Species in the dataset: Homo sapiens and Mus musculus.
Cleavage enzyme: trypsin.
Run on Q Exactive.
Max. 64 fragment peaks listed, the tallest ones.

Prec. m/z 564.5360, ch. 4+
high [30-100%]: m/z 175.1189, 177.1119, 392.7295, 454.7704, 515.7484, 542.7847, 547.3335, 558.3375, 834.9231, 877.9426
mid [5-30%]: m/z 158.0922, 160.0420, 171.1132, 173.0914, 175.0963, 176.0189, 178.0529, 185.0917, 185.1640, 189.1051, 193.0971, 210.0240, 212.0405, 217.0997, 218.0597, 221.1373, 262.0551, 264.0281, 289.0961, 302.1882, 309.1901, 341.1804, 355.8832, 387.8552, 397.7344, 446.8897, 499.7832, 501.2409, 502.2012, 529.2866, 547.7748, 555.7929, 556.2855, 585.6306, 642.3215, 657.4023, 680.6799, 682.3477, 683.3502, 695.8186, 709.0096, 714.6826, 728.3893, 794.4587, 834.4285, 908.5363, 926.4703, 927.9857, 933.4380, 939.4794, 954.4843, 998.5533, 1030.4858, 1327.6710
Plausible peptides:
* ICNAVSPDKDVDGFHVINVGR [very strong, 99%]
Modifications: none; Elemental formula: C97H155N29O31S; Monoisotopic mass: 2254.1165 Da; Intensity explained: 31%; Backbone bonds with an ion: 11 of 20; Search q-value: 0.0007; Species: Homo sapiens; Measured neutral mass: 2254.115 Da
Fragment matches:
175.1189  y1
558.3375  y5
834.9231  y15++ M+1
877.9426  y16++
657.4023  y6
954.4843  y18-NH3++
189.1051  a2
834.4285  y15++
397.7344  y7++
794.4587  y7
289.0961  internal CNA
585.6306  y16+++
501.2409  b5
499.7832  y9++
728.3893  y13++
158.0922  y1-NH3
341.1804  internal PDK
714.6826  y20+++
217.0997  b2
998.5533  y9
1327.6710  y12